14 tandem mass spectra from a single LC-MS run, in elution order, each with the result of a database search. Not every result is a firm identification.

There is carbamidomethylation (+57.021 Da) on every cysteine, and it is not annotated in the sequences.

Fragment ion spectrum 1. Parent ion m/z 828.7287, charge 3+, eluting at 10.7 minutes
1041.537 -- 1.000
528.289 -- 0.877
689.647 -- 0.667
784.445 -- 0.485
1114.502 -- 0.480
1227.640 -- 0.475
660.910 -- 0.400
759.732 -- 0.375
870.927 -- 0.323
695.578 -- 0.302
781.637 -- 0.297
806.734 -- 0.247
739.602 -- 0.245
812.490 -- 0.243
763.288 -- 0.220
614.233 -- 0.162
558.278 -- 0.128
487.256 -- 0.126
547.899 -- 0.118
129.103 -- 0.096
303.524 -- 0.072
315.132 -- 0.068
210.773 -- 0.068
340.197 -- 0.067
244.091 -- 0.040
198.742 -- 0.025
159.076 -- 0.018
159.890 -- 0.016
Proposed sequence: GTKAEAGEGAADGAAADGAEGAKPAAGGR, probable
Mass error: +0.2 ppm
Measured neutral mass: 2483.164 Da
Peaks accounted for: y12 = 1041.537 | y6 = 528.289 | y9 = 784.445 | y21 2+ = 870.927 | b6 = 558.278 | b5 = 487.256 | int AGEG = 315.132 | b4-H2O = 340.197 | int GEG = 244.091 | b2 = 159.076

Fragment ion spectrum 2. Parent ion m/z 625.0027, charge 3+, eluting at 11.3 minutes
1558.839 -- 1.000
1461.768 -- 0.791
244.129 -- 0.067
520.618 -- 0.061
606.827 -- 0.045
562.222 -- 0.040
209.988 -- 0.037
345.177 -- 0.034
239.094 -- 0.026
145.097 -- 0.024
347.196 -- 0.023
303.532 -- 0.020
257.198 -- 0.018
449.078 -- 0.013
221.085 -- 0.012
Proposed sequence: TAAAPPSTSAPRPIHAAEK, uncertain
Measured neutral mass: 1871.986 Da
Peaks accounted for: y15 = 1558.839 | y14 = 1461.768 | b3 = 244.129 | a2 = 145.097 | y3 = 347.196

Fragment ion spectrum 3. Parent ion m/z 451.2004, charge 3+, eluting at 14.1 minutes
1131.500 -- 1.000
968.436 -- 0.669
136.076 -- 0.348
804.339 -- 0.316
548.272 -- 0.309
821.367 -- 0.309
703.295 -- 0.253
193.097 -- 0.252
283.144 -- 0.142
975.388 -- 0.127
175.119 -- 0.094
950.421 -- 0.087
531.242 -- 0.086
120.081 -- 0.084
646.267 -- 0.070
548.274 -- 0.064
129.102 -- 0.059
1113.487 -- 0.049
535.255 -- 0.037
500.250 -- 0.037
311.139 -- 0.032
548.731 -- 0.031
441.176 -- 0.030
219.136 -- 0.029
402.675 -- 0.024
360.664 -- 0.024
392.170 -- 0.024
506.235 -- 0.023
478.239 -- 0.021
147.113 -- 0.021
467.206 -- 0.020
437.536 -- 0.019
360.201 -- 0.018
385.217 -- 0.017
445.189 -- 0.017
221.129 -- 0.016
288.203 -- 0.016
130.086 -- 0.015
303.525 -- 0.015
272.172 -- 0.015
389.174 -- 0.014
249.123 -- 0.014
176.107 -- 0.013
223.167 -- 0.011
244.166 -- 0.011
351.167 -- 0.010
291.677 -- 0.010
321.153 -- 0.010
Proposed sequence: GYYFTGDGCRR, secure
Mass error: +1.4 ppm
Measured neutral mass: 1350.579 Da
Peaks accounted for: y9 = 1131.500 | y8 = 968.436 | imm. Y = 136.076 | y7-NH3 = 804.339 | y4 = 548.272 | y7 = 821.367 | y6-NH3 = 703.295 | a2 = 193.097 | int YF-CO = 283.144 | y1 = 175.119 | y8-H2O = 950.421 | y4-NH3 = 531.242 | imm. F = 120.081 | y5-NH3 = 646.267 | y9-H2O = 1113.487 | int YF = 311.139 | y7-NH3 2+ = 402.675 | y6 2+ = 360.664 | int FT-CO = 221.129 | int FT = 249.123

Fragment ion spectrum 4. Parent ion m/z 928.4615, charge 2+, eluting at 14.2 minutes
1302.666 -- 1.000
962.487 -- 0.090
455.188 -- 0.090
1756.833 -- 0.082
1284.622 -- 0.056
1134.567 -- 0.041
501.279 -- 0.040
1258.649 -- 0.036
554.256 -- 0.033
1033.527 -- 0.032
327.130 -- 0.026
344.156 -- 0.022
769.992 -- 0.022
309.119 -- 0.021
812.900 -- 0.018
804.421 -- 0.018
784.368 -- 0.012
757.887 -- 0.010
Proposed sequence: (pyro)-QSQQVPATAGTTTTPATGR, probable
Mass error: +0.7 ppm
Measured neutral mass: 1854.908 Da
Peaks accounted for: y14 = 1302.666 | y10 = 962.487 | b4 = 455.188 | y12 = 1134.567 | y5 = 501.279 | b5 = 554.256 | y11 = 1033.527 | b3 = 327.130 | int SQQ = 344.156 | b3-H2O = 309.119 | y8 = 804.421

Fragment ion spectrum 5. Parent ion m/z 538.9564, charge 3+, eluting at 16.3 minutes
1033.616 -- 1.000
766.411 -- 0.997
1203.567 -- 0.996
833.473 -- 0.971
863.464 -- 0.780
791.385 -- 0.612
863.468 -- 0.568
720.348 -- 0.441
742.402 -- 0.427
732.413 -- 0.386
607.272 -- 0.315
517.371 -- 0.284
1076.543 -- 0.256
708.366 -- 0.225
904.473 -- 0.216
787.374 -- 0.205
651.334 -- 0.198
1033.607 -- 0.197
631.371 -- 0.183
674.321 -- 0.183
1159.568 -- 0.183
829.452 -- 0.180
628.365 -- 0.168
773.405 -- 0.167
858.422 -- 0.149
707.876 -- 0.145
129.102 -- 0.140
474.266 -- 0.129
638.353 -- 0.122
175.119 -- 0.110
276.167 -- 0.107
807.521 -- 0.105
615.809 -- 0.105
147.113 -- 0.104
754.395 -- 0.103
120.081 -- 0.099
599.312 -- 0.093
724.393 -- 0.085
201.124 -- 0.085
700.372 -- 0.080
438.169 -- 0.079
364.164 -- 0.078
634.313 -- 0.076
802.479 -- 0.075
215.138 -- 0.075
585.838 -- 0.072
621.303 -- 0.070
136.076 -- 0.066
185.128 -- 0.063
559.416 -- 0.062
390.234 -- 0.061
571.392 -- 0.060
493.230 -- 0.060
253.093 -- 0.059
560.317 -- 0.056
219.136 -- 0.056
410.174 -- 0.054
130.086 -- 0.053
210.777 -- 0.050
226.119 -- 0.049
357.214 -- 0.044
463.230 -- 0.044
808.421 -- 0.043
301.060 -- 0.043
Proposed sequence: TVLAACEKNPVDAVK, probable
Mass error: +1.7 ppm
Measured neutral mass: 1613.847 Da
Peaks accounted for: y7 = 742.402 | y12 2+ = 651.334 | y10 = 1159.568 | y6 = 628.365 | y13 2+ = 707.876 | y1-H2O = 129.102 | y11 2+ = 615.809 | y1 = 147.113 | y7-H2O = 724.393 | b2 = 201.124 | y1-NH3 = 130.086

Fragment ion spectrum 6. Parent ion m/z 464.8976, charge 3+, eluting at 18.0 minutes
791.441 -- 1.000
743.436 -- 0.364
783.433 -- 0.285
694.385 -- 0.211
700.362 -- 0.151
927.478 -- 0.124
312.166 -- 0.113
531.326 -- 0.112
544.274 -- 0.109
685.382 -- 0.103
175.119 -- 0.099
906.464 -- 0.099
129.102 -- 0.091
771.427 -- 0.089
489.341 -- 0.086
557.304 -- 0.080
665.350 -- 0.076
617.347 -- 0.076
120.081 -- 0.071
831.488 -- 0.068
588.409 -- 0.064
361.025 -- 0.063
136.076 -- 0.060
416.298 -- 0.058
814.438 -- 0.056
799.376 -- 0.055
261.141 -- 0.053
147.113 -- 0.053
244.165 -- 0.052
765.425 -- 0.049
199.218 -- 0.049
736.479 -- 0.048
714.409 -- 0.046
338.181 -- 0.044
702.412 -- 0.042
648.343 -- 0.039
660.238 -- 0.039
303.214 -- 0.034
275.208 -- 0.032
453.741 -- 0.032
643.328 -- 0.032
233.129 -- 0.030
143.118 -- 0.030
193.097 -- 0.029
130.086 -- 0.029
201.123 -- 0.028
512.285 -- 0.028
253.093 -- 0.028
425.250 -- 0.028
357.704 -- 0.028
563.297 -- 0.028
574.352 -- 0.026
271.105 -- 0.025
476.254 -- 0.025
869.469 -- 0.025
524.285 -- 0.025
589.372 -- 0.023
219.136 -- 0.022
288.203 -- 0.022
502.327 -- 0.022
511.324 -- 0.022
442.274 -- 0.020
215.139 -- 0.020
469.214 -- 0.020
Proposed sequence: GDGSGLDPYDLKR, secure
Mass error: +2.1 ppm
Measured neutral mass: 1391.671 Da
Peaks accounted for: y6 = 791.441 | y5 = 694.385 | y4 = 531.326 | y1 = 175.119 | y7 = 906.464 | imm. Y = 136.076 | y3 = 416.298 | y2 = 303.214 | y7 2+ = 453.741

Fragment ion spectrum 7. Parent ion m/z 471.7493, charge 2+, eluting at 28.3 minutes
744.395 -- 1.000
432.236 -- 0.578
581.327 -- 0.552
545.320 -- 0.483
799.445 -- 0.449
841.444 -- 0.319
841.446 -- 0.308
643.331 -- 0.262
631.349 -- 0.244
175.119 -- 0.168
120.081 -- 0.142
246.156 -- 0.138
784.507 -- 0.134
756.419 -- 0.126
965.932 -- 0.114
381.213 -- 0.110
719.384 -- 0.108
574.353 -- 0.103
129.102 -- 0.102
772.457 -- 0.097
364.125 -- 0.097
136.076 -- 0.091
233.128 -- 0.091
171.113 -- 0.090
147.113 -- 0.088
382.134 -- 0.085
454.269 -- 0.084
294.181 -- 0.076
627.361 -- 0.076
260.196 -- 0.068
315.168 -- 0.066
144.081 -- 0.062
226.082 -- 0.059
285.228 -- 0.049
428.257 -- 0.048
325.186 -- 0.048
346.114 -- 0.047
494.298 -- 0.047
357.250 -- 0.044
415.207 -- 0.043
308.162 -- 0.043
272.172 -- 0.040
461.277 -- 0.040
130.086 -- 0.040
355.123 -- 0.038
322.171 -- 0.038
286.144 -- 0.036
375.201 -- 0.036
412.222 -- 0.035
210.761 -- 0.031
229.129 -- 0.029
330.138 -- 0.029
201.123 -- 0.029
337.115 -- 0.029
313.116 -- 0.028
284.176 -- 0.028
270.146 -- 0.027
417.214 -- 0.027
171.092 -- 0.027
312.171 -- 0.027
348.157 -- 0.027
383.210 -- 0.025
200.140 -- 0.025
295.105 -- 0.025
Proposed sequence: TPYSLSFK, secure
Mass error: -1.9 ppm
Measured neutral mass: 941.484 Da
Peaks accounted for: y6 = 744.395 | y5 = 581.327 | y7 = 841.446 | imm. F = 120.081 | y3 = 381.213 | y1-H2O = 129.102 | imm. Y = 136.076 | a2 = 171.113 | y1 = 147.113 | y2 = 294.181 | y4 = 494.298 | y1-NH3 = 130.086 | y7-H2O 2+ = 412.222 | int PYS = 348.157

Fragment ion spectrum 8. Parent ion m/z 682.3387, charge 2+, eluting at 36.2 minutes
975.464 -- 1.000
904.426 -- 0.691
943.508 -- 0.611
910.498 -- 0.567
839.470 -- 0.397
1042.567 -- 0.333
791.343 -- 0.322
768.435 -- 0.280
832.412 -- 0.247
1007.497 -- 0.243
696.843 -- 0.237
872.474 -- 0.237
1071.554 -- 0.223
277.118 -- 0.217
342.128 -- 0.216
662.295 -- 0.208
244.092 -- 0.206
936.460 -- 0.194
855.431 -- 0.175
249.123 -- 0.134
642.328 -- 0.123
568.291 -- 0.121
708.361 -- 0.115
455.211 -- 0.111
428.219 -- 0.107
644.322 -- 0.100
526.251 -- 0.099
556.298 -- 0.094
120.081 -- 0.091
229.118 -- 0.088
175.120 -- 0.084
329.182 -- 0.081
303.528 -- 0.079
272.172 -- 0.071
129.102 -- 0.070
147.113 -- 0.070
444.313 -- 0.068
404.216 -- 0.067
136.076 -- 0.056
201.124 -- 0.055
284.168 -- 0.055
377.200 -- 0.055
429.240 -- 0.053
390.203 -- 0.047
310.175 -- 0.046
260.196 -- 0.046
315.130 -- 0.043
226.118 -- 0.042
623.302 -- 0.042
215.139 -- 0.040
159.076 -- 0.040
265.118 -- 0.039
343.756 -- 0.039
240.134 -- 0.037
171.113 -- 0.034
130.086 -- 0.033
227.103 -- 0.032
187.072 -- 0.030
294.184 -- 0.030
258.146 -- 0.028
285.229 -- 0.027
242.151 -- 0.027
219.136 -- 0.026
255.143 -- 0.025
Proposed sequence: DAGLASM(ox)EEAILK, probable
Mass error: -5.3 ppm
Measured neutral mass: 1362.663 Da
Peaks accounted for: y9-CH4SO = 943.508 | y7-NH3 = 832.412 | y9 = 1007.497 | y8-CH4SO = 872.474 | b3 = 244.092 | y8 = 936.460 | b5 = 428.219 | y1-H2O = 129.102 | y1 = 147.113 | y4 = 444.313 | y2 = 260.196 | a2 = 159.076 | y1-NH3 = 130.086 | b2 = 187.072

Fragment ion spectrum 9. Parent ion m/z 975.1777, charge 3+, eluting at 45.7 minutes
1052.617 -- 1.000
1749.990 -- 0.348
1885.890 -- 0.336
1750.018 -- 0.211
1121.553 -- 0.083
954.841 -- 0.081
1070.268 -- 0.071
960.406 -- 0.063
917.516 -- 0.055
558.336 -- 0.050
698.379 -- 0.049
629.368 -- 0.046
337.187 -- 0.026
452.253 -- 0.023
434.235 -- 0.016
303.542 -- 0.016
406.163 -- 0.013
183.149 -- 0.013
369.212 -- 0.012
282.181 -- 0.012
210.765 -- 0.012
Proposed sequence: APISTVDDVEM(ox)PIGSQSKPQVVAGALAAR, uncertain
Measured neutral mass: 2922.511 Da
Peaks accounted for: y11 = 1052.617 | y18 = 1749.990 | y6 = 558.336 | y7 = 629.368 | b5-H2O = 452.253 | b4 = 369.212 | b3 = 282.181

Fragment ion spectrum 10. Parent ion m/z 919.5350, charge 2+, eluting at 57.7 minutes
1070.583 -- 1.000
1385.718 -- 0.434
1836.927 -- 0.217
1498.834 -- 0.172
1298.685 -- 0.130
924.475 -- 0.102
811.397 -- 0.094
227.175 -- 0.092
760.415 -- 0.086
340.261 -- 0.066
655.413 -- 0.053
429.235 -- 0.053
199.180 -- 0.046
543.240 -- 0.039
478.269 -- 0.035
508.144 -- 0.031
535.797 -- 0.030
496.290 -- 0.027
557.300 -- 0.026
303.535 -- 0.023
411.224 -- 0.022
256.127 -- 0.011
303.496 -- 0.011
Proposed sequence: IILISDIPNVGKEGEIK, probable
Mass error: -0.3 ppm
Measured neutral mass: 1837.055 Da
Peaks accounted for: y10 = 1070.583 | y13 = 1385.718 | y14 = 1498.834 | y12 = 1298.685 | b2 = 227.175 | y7 = 760.415 | b3 = 340.261 | b6 = 655.413 | y4-NH3 = 429.235 | a2 = 199.180 | y9-H2O 2+ = 478.269 | y10 2+ = 535.797 | int PNVGK = 496.290 | y5-H2O = 557.300

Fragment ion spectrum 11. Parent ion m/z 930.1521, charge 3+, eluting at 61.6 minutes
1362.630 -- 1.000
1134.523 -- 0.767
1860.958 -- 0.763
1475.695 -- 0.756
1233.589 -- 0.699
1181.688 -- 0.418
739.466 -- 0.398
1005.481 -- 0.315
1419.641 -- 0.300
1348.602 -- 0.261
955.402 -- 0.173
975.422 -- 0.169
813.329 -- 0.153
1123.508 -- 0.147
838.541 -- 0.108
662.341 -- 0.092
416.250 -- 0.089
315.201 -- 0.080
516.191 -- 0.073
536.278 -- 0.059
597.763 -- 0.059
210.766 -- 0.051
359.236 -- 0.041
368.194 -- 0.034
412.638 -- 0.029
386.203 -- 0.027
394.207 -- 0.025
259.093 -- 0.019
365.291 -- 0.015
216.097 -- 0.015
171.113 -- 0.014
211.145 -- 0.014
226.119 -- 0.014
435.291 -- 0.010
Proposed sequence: AGEEEPAEAAPAAATAAVGAGSAVPLITPAK, probable
Mass error: +1.9 ppm
Measured neutral mass: 2787.434 Da
Peaks accounted for: y13 = 1181.688 | y7 = 739.466 | b16-H2O = 1419.641 | b15-H2O = 1348.602 | b10 = 955.402 | b8 = 813.329 | b12 = 1123.508 | y8 = 838.541 | y4 = 416.250 | y3 = 315.201 | b5 = 516.191 | int AGS = 216.097
Probably co-isolated: GLSQLEVEDEVTSDLAR, 2+, precursor 930.96. Ions: b2 = 171.113 | b4 = 386.203 | y9 = 1005.481 | y10 = 1134.523 | y11 = 1233.589 | y12 = 1362.630

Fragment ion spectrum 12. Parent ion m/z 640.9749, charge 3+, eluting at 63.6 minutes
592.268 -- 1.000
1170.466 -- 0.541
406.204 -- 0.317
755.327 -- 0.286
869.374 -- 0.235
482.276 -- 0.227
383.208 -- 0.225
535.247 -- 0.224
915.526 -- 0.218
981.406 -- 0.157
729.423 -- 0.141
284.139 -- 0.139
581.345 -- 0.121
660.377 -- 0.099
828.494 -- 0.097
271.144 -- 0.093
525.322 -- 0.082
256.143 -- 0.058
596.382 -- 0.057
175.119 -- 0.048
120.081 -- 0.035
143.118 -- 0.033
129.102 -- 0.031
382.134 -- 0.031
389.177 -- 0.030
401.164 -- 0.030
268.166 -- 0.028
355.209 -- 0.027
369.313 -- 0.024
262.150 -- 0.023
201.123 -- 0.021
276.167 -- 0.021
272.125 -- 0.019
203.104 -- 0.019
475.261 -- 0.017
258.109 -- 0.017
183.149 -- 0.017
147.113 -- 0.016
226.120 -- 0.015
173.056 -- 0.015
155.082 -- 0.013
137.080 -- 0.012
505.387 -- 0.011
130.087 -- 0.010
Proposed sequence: GLPWVVVGDENYGEGSSR, secure
Mass error: +0.8 ppm
Measured neutral mass: 1919.903 Da
Peaks accounted for: y6 = 592.268 | y11 = 1170.466 | y4 = 406.204 | y7 = 755.327 | y8 = 869.374 | int PWVV = 482.276 | int PWV = 383.208 | y5 = 535.247 | int PW = 284.139 | int PWVVV = 581.345 | int PW-CO = 256.143 | y1 = 175.119 | a2 = 143.118 | y4-NH3 = 389.177 | int VGDE = 401.164 | b3 = 268.166 | y2 = 262.150 | int VGD = 272.125 | int GD = 173.056

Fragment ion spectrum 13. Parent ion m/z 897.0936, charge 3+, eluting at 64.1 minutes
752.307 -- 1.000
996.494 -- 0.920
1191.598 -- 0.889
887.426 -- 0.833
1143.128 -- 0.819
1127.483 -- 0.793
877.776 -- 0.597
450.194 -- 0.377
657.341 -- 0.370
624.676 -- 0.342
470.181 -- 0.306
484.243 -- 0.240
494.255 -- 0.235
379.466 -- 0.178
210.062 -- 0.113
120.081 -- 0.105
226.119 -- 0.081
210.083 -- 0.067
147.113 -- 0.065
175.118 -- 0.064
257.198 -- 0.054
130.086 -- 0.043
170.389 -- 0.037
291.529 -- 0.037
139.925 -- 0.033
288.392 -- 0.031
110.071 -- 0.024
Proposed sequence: M(ox)HGGAPANFLDVGGSANEQQVVEAFK, probable
Mass error: -0.5 ppm
Measured neutral mass: 2688.259 Da
Peaks accounted for: b8 = 752.307 | y10 = 1191.598 | y17-NH3 2+ = 887.426 | b11 = 1127.483 | b9 2+ = 450.194 | b5 = 470.181 | y4 = 494.255 | imm. F = 120.081 | int GAP = 226.119 | y1 = 147.113 | y1-NH3 = 130.086 | imm. H = 110.071

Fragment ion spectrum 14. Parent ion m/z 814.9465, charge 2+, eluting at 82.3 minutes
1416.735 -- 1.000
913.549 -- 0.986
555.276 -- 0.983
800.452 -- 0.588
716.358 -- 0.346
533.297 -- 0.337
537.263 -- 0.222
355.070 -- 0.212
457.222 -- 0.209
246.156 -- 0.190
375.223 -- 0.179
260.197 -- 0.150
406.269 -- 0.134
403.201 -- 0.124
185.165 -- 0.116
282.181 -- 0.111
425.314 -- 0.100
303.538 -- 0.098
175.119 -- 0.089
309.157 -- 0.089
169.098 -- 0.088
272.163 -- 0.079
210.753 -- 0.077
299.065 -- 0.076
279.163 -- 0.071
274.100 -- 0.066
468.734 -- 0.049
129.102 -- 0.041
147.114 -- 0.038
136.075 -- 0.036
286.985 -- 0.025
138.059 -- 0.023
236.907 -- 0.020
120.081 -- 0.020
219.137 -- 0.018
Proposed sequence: VLDSSDVIVQVLDAR, probable
Mass error: +0.2 ppm
Measured neutral mass: 1627.878 Da
Peaks accounted for: y13 = 1416.735 | y8 = 913.549 | y2 = 246.156 | a2 = 185.165 | y1 = 175.119

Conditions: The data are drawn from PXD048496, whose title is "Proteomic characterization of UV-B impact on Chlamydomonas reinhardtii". The origin of the sample is Chlamydomonas reinhardtii. Experimental condition: material: cells, membrane-enriched pellet; treatment: control (UV-B blocked); time: 16 h; medium: High Salt Medium. Enzyme used for proteolysis: trypsin. Source instrument: Q Exactive HF.